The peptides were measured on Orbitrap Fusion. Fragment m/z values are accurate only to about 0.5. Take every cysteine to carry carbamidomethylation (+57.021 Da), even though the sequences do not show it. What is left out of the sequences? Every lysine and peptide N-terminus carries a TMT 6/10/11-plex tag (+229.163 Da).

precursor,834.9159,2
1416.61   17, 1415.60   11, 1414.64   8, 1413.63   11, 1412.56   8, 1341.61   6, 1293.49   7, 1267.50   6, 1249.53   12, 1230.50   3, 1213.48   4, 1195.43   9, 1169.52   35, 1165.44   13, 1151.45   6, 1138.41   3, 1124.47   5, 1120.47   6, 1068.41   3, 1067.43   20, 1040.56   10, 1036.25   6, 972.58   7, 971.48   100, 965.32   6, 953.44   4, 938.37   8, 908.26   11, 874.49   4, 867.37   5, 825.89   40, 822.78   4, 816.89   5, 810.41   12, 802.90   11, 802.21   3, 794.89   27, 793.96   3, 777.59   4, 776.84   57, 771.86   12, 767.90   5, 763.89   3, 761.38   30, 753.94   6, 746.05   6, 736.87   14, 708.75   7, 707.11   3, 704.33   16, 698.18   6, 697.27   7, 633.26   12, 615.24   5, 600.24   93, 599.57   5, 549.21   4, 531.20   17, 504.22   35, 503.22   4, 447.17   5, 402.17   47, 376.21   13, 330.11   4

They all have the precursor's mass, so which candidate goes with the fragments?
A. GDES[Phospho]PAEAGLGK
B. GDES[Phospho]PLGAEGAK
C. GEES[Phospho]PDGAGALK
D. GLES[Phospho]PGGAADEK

Candidate B. Matched b and y ions: 10 for A, 19 for B, 3 for C and 2 for D.

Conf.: 0.99
Identified fragments: y1 376.21, y2 447.17, y3 504.22, y4 633.26, y5 704.33, y6 761.38, y7 874.49, y8 971.48, y9 1138.41, y10 1267.50, b2 402.17, b3 531.20, b4 698.18, b6 908.26, b7 965.32, b8 1036.25, b9 1165.44, b11 1293.49, y4-H2O 615.24, y8-H2O 953.44, y9-H3PO4 1040.56, y9-H2O 1120.47, y10-H3PO4 1169.52, y10-H2O 1249.53, b4-H3PO4 600.24, b5-H3PO4 697.27, b6-H3PO4 810.41, b7-H3PO4 867.37, b8-H3PO4 938.37, b9-H3PO4 1067.43, b10-H3PO4 1124.47, b11-H3PO4 1195.43, a3 503.22, precursor-H2O^2 825.89, y8 M+1 972.58, b9-H3PO4 M+1 1068.41